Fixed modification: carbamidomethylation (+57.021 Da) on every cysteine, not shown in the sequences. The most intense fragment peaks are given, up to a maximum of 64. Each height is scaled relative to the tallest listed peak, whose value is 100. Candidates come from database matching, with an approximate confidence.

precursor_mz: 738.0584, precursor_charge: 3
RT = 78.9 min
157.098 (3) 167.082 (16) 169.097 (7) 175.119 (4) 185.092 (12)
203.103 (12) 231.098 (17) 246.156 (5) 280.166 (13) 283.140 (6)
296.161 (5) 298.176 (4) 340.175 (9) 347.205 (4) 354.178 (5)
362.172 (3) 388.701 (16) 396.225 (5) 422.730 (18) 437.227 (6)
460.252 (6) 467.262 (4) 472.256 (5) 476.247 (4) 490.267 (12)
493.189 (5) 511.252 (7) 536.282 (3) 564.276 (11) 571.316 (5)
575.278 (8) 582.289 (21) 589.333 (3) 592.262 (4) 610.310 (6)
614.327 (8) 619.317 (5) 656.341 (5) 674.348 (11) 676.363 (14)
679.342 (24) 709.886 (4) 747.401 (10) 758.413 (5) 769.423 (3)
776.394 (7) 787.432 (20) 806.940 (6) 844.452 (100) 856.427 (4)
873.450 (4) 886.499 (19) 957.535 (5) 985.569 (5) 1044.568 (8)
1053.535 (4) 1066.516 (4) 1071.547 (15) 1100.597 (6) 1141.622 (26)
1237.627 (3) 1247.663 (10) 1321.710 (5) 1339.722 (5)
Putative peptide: APGQLDPPPPTPSLPASLETAR
Confidence in the match: highly likely
Other candidates: PAGQLDPPPPTPSLPASLETAR - less likely
Modified residues: none
Precursor error: -0.1 ppm
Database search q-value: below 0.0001
Organism: Paracoccus denitrificans
Stretches of unproven order: A1-P2, G3-Q4, P10-T11
What each peak is (best match):
157.098 (3) [PS-CO internal] 167.082 (16) [PS-H2O internal] 169.097 (7) [b2] 175.119 (4) [y1] 185.092 (12) [PS internal]
203.103 (12) [ET-CO internal] 231.098 (17) [ET internal] 246.156 (5) [y2] 280.166 (13) [PSL-H2O internal] 283.140 (6) [PGQ internal]
296.161 (5) [PPT internal] 298.176 (4) [PSL internal] 340.175 (9) [unassigned] 347.205 (4) [y3] 354.178 (5) [b4]
362.172 (3) [unassigned] 388.701 (16) [unassigned] 396.225 (5) [PGQL internal] 422.730 (18) [y8 2+] 437.227 (6) [unassigned]
460.252 (6) [unassigned] 467.262 (4) [b5] 472.256 (5) [unassigned] 476.247 (4) [y4] 490.267 (12) [PPPPT internal]
493.189 (5) [unassigned] 511.252 (7) [PGQLD internal] 536.282 (3) [unassigned] 564.276 (11) [b6-H2O] 571.316 (5) [y11 2+]
575.278 (8) [unassigned] 582.289 (21) [b6] 589.333 (3) [y5] 592.262 (4) [unassigned] 610.310 (6) [unassigned]
614.327 (8) [unassigned] 619.317 (5) [unassigned] 656.341 (5) [unassigned] 674.348 (11) [unassigned] 676.363 (14) [y6]
679.342 (24) [b7] 709.886 (4) [y14-H2O 2+] 747.401 (10) [y7] 758.413 (5) [y15-H2O 2+] 769.423 (3) [unassigned]
776.394 (7) [b8] 787.432 (20) [unassigned] 806.940 (6) [y16-H2O 2+] 844.452 (100) [y8] 856.427 (4) [b9-NH3]
873.450 (4) [b9] 886.499 (19) [unassigned] 957.535 (5) [y9] 985.569 (5) [unassigned] 1044.568 (8) [y10]
1053.535 (4) [b11-H2O] 1066.516 (4) [unassigned] 1071.547 (15) [b11] 1100.597 (6) [unassigned] 1141.622 (26) [y11]
1237.627 (3) [b13-H2O] 1247.663 (10) [unassigned] 1321.710 (5) [y13-H2O] 1339.722 (5) [y13]

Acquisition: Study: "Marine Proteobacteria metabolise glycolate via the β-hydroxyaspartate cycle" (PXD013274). The biological material was derived from Paracoccus denitrificans PD1222. Sample details: strain: PD1222; material: cells; time: mid-exponential phase; extract: SDS lysate, tryptic peptides (SP3). Digestion was done with trypsin. Instrument used: Q Exactive.